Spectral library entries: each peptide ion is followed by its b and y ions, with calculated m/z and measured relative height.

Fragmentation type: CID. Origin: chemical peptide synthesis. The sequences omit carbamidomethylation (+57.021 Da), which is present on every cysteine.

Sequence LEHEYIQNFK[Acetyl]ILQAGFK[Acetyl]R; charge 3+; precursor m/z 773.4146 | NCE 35
243.134	1	b2
275.161	1	y4(2+)
336.653	2	b5(2+)
345.224	8	y2
374.709	3	y6(2+)
380.193	3	b3
431.251	6	y7(2+)
457.224	2	b7(2+)
487.793	6	y8(2+)
492.293	21	y3
509.235	4	b4
514.246	6	b8(2+)
549.314	91	y4
572.846	5	y9(2+)
587.780	7	b9(2+)
620.352	46	y5
646.380	5	y10(2+)
672.299	7	b5
672.833	28	b10(2+)
703.401	9	y11(2+)
729.375	49	b11(2+)
748.410	33	y6
767.430	3	y12(2+)
785.383	18	b6
823.972	3	y13(2+)
849.946	42	b13(2+)
861.494	31	y7
885.465	100	b14(2+)
905.504	6	y14(2+)
913.441	23	b7
913.975	13	b15(2+)
970.025	4	y15(2+)
974.578	20	y8
987.510	16	b16(2+)
1027.484	8	b8
1038.555	3	y16(2+)
1072.562	24	b17(2+)
1103.076	3	y17(2+)
1144.684	3	y9
1174.553	5	b9
1344.658	2	b10
1457.742	6	b11
1570.826	1	b12

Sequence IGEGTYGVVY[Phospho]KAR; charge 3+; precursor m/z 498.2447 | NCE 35
171.113	5	b2
300.155	2	b3
309.144	1	y4(2+)
358.678	2	y5(2+)
436.723	3	y7(2+)
518.255	3	y8(2+)
568.779	3	y9(2+)
597.289	25	y10(2+)
617.281	3	y4
661.811	16	y11(2+)
690.321	100	y12(2+)
716.349	2	y5

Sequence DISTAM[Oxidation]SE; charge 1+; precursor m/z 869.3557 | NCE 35
382.128	46	y3
417.198	4	b4
453.165	26	y4
488.235	17	b5
554.213	44	y5
635.271	83	b6
641.245	100	y6
722.303	55	b7
754.329	2	y7

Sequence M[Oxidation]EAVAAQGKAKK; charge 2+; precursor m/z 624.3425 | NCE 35
275.208	4	y2
277.085	20	b2
330.214	9	y6(2+)
346.245	19	y3
348.122	52	b3
401.251	9	y8(2+)
447.191	17	b4
486.303	24	y10(2+)
487.242	6	b10(2+)
518.228	4	b5
531.361	61	y5
550.825	6	y11(2+)
589.265	35	b6
659.420	26	y6
717.324	20	b7
730.457	17	y7
774.345	11	b8
801.494	100	y8
900.562	44	y9
902.440	17	b9
971.600	28	y10
973.477	15	b10
1100.642	2	y11
1101.572	30	b11